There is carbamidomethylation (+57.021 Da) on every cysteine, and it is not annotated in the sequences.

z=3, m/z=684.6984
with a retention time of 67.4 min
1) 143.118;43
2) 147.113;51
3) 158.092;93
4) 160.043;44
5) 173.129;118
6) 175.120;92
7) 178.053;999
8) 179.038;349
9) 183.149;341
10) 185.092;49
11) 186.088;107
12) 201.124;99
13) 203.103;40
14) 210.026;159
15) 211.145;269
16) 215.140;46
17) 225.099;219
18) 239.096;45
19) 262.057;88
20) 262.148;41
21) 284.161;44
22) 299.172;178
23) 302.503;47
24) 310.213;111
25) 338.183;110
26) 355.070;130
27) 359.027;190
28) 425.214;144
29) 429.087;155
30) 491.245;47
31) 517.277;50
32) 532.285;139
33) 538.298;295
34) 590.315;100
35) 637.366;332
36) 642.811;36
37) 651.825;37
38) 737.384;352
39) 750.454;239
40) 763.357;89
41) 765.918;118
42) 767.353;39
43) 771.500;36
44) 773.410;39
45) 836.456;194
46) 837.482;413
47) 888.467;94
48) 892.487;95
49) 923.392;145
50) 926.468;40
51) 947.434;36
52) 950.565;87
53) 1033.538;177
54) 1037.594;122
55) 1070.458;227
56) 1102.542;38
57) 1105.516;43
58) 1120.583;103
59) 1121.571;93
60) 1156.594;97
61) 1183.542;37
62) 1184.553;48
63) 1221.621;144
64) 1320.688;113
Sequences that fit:
1. SHLGKEDFTSLSLVLYSR: very strong, 99%
Mods: none
Elemental formula: C92H146N24O29
Backbone bonds with an ion: 12 of 17
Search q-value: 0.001
Protein match: Vitamin D-binding protein (GC, P02774)
Taxon: Homo sapiens
Stretches of unproven order: S1-H2, G4-D7, F8-T9
Fragment assignments:
1) 143.118;43 (?)
2) 147.113;51 (?)
3) 158.092;93 (y1-NH3)
4) 160.043;44 (?)
5) 173.129;118 (?)
6) 175.120;92 (y1)
7) 178.053;999 (?)
8) 179.038;349 (?)
9) 183.149;341 (?)
10) 185.092;49 (?)
11) 186.088;107 (?)
12) 201.124;99 (?)
13) 203.103;40 (?)
14) 210.026;159 (?)
15) 211.145;269 (?)
16) 215.140;46 (?)
17) 225.099;219 (b2)
18) 239.096;45 (?)
19) 262.057;88 (?)
20) 262.148;41 (y2)
21) 284.161;44 (?)
22) 299.172;178 (?)
23) 302.503;47 (?)
24) 310.213;111 (?)
25) 338.183;110 (b3)
26) 355.070;130 (?)
27) 359.027;190 (?)
28) 425.214;144 (y3)
29) 429.087;155 (?)
30) 491.245;47 (?)
31) 517.277;50 (?)
32) 532.285;139 (?)
33) 538.298;295 (y4)
34) 590.315;100 (?)
35) 637.366;332 (y5)
36) 642.811;36 (b12-H2O++)
37) 651.825;37 (b12++)
38) 737.384;352 (?)
39) 750.454;239 (y6)
40) 763.357;89 (?)
41) 765.918;118 (?)
42) 767.353;39 (b7)
43) 771.500;36 (?)
44) 773.410;39 (?)
45) 836.456;194 (?)
46) 837.482;413 (y7)
47) 888.467;94 (?)
48) 892.487;95 (?)
49) 923.392;145 (?)
50) 926.468;40 (?)
51) 947.434;36 (?)
52) 950.565;87 (y8)
53) 1033.538;177 (?)
54) 1037.594;122 (y9)
55) 1070.458;227 (?)
56) 1102.542;38 (?)
57) 1105.516;43 (?)
58) 1120.583;103 (?)
59) 1121.571;93 (?)
60) 1156.594;97 (?)
61) 1183.542;37 (?)
62) 1184.553;48 (?)
63) 1221.621;144 (?)
64) 1320.688;113 (?)

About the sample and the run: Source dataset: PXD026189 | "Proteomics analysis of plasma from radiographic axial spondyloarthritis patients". Source species: Homo sapiens. The sample: material: depleted plasma; treatment: adalimumab; clinical group: axial spondyloarthritis, responder. Proteins were cut into peptides with trypsin. Analysis was carried out on Q Exactive HF.